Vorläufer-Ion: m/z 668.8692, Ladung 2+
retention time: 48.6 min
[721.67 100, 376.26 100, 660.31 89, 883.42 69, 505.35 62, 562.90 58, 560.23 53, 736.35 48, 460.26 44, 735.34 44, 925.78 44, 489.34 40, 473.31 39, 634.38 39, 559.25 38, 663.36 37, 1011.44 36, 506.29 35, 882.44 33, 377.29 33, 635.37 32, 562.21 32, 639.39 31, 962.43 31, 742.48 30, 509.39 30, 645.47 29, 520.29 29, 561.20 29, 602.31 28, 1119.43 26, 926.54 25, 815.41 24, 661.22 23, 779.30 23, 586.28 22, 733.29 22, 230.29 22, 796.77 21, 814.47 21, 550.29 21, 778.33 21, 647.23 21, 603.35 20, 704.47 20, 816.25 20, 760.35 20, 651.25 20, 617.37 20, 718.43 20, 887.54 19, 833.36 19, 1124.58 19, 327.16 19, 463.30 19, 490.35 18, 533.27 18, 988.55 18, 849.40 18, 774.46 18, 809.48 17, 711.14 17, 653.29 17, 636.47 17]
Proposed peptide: NVLQFTEEK[TMT6plex] (confident, 99%)
Molecular formula: C57[13C]4H98N13[15N]O19; Theoretical neutral mass: 1335.7237 Da; Precursor mass error: +0.1 ppm; Intensity explained: 22%; Cleavages seen: 7 of 8; Observed mass: 1335.724 Da; Residues the ladder does not order: N1-V2
Marked peaks: {"b3": 327.16, "y1": 376.26, "y1 M+1": 377.29, "y2": 505.35, "y7++": 562.21, "b5": 602.31, "y3-NH3": 617.37, "y3": 634.38, "y4": 735.34, "b7-H2O": 814.47, "b7-NH3": 815.41, "y5": 882.44}

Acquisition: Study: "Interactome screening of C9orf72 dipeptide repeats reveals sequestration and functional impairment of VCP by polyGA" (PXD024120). Organism: Homo sapiens. Sample conditions: strain: HEK293T; material: cells; extract: streptavidin pull-down of biotinylated proteins; mixed conditions: BioID2 alone, BioID2-polyGP, -polyGA, -polyPA, -polyGR, -polyPR, pools. Proteins were cut into peptides with trypsin. Note that the data were acquired on Orbitrap Fusion Lumos with CID fragmentation. Fragment masses are of low resolution, good to about 0.5 m/z.